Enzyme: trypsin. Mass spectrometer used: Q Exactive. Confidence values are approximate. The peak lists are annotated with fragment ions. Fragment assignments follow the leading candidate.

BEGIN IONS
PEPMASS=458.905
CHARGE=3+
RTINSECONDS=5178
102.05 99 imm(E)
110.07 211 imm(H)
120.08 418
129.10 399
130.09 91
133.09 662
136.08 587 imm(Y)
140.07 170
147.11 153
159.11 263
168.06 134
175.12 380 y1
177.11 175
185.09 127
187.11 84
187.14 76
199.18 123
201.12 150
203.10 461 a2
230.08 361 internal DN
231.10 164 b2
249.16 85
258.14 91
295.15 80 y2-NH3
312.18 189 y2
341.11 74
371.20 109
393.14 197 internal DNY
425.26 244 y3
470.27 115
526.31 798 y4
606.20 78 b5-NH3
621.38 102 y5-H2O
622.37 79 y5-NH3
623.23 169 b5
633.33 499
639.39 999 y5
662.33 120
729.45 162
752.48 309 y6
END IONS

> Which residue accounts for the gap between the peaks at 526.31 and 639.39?
Measured gap 113.08 versus residue mass 113.08: a match to leucine or isoleucine (L/I).

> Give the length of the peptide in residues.
The peptide has 11 residues.

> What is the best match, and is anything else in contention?
TEDNYILTLHR
Probability correct: 0.99